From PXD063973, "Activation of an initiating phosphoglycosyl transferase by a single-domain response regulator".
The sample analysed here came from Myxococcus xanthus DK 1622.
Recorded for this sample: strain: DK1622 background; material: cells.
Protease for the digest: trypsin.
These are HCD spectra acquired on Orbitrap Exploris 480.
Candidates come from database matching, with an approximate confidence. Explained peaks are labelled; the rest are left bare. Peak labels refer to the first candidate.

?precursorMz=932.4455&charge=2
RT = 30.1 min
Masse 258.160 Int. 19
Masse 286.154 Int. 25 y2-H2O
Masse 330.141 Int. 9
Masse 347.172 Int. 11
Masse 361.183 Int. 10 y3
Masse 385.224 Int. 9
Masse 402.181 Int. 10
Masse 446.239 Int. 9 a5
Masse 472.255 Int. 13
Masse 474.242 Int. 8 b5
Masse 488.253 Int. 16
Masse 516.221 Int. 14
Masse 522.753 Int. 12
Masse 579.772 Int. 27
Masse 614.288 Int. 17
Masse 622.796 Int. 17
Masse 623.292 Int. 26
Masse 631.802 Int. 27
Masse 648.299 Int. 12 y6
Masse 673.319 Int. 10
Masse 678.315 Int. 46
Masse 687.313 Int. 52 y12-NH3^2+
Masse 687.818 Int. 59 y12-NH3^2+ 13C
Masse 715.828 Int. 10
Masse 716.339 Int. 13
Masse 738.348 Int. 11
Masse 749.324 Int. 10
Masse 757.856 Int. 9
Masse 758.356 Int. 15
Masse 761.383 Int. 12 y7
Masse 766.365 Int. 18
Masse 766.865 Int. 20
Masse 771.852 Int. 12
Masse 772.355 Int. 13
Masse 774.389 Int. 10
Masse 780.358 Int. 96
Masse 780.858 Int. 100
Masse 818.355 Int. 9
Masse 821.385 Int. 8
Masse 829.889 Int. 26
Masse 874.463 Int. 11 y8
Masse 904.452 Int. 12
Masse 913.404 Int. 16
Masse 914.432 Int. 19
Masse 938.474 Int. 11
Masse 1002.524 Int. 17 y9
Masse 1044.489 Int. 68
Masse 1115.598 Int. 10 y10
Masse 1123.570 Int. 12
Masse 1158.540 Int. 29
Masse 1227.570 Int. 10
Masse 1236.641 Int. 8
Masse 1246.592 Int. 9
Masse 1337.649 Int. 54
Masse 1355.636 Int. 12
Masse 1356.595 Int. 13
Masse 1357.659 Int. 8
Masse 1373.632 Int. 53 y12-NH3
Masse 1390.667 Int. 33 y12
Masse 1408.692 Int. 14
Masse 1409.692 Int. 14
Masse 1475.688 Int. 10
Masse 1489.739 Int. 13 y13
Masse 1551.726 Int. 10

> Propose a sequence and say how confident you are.
GPGYVC[Carbamidomethyl]DIQLLTADGER (99%)

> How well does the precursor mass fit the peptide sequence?
m/z calculated: 932.4489. Resulting error: -3.7 ppm.

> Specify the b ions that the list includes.
b5.

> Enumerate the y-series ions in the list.
y3, y6, y7, y8, y9, y10, y12 and y13.

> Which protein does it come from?
Polyketide synthase (MXAN_4292, Q1D4F6), residues 1187 to 1203.